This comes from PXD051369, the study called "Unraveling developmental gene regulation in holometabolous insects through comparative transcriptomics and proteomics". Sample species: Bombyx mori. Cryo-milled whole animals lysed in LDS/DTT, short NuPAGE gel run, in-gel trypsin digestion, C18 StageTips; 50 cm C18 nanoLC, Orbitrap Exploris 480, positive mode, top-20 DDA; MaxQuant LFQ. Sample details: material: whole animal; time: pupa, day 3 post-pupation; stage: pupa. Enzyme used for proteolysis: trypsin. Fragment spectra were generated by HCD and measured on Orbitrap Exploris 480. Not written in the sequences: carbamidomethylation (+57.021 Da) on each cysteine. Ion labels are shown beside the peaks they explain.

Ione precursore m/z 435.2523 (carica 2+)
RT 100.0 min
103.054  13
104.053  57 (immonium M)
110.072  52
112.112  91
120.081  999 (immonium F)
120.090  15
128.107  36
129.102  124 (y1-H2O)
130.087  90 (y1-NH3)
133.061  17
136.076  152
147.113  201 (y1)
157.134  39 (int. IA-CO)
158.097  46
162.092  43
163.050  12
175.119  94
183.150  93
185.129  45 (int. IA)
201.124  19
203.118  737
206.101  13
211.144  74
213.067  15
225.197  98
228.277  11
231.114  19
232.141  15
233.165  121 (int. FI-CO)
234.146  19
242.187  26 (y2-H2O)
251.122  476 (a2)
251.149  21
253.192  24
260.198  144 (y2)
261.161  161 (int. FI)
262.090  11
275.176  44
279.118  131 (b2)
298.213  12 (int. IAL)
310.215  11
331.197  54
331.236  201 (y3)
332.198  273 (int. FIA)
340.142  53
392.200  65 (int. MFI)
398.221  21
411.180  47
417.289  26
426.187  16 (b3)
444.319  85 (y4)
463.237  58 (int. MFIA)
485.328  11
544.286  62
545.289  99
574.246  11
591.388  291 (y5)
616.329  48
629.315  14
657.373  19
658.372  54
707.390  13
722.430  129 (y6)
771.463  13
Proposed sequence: FMFIALK, secure
From protein: Vacuolar ATP synthase subunit S1 (101741915, A0A8R2M6D9); Location: 139-145; Precursor neutral mass: 868.490 Da; Residues the ladder does not order: none